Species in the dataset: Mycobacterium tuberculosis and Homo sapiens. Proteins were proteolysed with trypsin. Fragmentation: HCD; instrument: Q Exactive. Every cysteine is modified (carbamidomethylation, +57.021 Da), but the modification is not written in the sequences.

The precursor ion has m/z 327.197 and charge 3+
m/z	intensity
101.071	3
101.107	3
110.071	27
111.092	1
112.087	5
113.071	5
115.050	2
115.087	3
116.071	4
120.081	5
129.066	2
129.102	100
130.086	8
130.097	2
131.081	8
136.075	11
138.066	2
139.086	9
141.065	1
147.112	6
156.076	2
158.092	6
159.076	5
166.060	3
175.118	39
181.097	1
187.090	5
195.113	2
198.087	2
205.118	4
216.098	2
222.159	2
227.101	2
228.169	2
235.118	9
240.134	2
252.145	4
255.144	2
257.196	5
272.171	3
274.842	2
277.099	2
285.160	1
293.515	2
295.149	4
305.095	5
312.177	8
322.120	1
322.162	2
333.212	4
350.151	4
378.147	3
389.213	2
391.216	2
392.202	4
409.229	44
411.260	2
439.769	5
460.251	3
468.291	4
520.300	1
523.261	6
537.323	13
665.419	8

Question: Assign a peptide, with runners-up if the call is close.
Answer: TGGVKKPHR (99%)

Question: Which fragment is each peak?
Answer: 175.118 y1; 312.177 y2; 409.229 y3; 205.118 y3(2+); 537.323 y4; 665.419 y5; 333.212 y5(2+); 411.260 y7(2+); 439.769 y8(2+); 293.515 y8(3+); 159.076 b2; 216.098 b3; 158.092 y1-NH3; 295.149 y2-NH3; 391.216 y3-H2O; 392.202 y3-NH3; 520.300 y4-NH3; 141.065 b2-H2O; 198.087 b3-H2O; 131.081 a2; 115.050 internal GG; 228.169 internal VK; 235.118 internal PH; 257.196 internal KK; 101.107 Imm-K; 110.071 Imm-H; 112.087 Imm-R-NH3